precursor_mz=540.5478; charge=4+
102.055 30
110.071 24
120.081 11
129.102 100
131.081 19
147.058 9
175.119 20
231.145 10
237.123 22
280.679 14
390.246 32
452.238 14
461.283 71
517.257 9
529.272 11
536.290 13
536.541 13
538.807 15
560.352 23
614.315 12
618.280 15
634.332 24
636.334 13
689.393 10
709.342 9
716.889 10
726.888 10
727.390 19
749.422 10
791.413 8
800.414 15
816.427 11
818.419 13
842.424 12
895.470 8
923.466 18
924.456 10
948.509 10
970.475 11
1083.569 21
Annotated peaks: y1+ +R at 175.119, y3+ +SK at 390.246, y4+ +A at 461.283, y4++ at 231.145, y5+ +V at 560.352, y5++ at 280.679, y6+ +E at 689.393, y9+ +SAT at 948.509, y10++ +K at 538.807, y13++ +DQI at 716.889, y16++ +EDI at 895.470, b5+ at 614.315, b7+ +ID at 842.424, b9+ +QI at 1083.569, b14++ at 800.414, b13-H2O++ at 726.888, b14-H2O++ at 791.413, parent-NH3++++ at 536.290, imm. E at 102.055, parent-NH3++++ M+1 at 536.541
Top candidate: KLQEDIDQIKSATEVASKR
Confidence: almost certain
Mods: none; Elemental formula: C91H159N27O33; Calculated monoisotopic mass: 2158.1594 Da; Explained intensity: 49%; Backbone bonds with an ion: 11 of 18; Protein: Uncharacterized protein (Amuc_1230, B2URH0); Residues: 143-161; Protein's organism: Akkermansia muciniphila; Measured neutral mass: 2158.162 Da

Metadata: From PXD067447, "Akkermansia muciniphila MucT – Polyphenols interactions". The sample material stems from Akkermansia muciniphila ATCC BAA-835. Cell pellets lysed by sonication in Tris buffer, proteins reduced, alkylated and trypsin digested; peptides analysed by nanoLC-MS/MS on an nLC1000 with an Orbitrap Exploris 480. Conditions of this sample: strain: MucT (ATCC BAA-835); material: cells; medium: basal medium; treatment: vehicle control; time: 21 h. Enzymatic digestion was performed using trypsin. Spectra from Orbitrap Exploris 480, fragmentation method HCD.